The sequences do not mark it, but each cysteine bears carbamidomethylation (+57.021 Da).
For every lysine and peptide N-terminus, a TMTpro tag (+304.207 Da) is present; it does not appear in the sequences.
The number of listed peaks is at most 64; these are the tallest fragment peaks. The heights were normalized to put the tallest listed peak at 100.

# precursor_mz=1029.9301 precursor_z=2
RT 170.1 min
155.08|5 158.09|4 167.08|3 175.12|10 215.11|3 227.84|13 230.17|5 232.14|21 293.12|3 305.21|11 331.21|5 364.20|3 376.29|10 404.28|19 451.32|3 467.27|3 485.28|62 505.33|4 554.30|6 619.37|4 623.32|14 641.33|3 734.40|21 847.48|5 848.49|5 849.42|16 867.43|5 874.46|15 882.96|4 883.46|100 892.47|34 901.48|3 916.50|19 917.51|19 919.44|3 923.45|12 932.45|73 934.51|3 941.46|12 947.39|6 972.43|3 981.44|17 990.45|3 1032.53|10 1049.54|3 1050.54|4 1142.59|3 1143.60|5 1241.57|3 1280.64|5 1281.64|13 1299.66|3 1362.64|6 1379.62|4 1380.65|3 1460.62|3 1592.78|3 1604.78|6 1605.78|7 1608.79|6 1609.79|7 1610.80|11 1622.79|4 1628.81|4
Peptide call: VTNDIS[+79.9663]PES[+79.9663]S[+79.9663]PGVGR
Confidence: 98%
Modified residues: phosphorylation on S6, phosphorylation on S9 and phosphorylation on S10
Share of listed intensity explained: 33%
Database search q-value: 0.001
Protein match: Pericentriolar material 1 protein (PCM1, Q15154)
Protein positions: 60-74
Protein's organism: Homo sapiens
Neutral mass: 2057.846 Da
Assignments:
155.08|5(?) 158.09|4(y1-NH3) 167.08|3(?) 175.12|10(y1) 215.11|3(y2-NH3) 227.84|13(?) 230.17|5(?) 232.14|21(y2) 293.12|3(?) 305.21|11(intact tag) 331.21|5(y3) 364.20|3(?) 376.29|10(a1) 404.28|19(b1) 451.32|3(?) 467.27|3(?) 485.28|62(y5) 505.33|4(b2) 554.30|6(y6-H3PO4) 619.37|4(b3) 623.32|14(?) 641.33|3(?) 734.40|21(b4) 847.48|5(b5) 848.49|5(?) 849.42|16(?) 867.43|5(?) 874.46|15(?) 882.96|4(?) 883.46|100(?) 892.47|34(?) 901.48|3(?) 916.50|19(b6-H3PO4) 917.51|19(b6-H3PO4 iso1) 919.44|3(?) 923.45|12(?) 932.45|73(?) 934.51|3(?) 941.46|12(?) 947.39|6(y9-H3PO4) 972.43|3(?) 981.44|17(?) 990.45|3(?) 1032.53|10(?) 1049.54|3(?) 1050.54|4(?) 1142.59|3(b8-H3PO4) 1143.60|5(?) 1241.57|3(?) 1280.64|5(?) 1281.64|13(?) 1299.66|3(?) 1362.64|6(?) 1379.62|4(?) 1380.65|3(?) 1460.62|3(?) 1592.78|3(?) 1604.78|6(?) 1605.78|7(?) 1608.79|6(?) 1609.79|7(?) 1610.80|11(?) 1622.79|4(?) 1628.81|4(?)

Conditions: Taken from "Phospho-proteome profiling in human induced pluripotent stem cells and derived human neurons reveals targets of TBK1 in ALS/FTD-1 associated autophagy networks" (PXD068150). organism=Homo sapiens. Sample conditions: method: TMTpro 18-plex, Orbitrap HCD MS2. Proteins were proteolysed with trypsin. MS/MS fragmentation: HCD.